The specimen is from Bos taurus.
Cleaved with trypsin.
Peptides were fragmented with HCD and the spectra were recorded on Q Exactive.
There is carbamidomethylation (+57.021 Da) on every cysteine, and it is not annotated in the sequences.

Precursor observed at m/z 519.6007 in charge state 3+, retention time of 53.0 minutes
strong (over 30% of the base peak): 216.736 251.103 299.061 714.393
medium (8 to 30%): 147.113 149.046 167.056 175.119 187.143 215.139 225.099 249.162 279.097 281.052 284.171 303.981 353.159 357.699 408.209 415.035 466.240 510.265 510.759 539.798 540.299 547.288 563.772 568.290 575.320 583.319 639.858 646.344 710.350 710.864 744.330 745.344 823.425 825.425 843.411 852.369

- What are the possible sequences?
  * DYLSHQVPVSFHK (confidence 99%)

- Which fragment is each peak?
  y1	147.11
y2	284.17
y6	714.39
y6²⁺	357.70
y9²⁺	539.80
y11²⁺	639.86
b2	279.10
b6	744.33
b10²⁺	563.77
a2	251.10
SH internal	225.10
SHQ internal	353.16
LSHQ internal	466.24
PVSFH internal	568.29
y9²⁺ 13C	540.30

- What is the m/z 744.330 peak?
  At m/z 744.330: b6, corresponding to the first 6 residues (DYLSHQ), charge 1+.

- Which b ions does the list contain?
  b2, b6 and b10.

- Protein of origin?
  Coatomer protein complex, subunit gamma 1 (COPG, Q0V888), residues 570 to 582 (not unique: other genes encoding it, 1).

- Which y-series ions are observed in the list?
  y1, y2, y6, y9 and y11.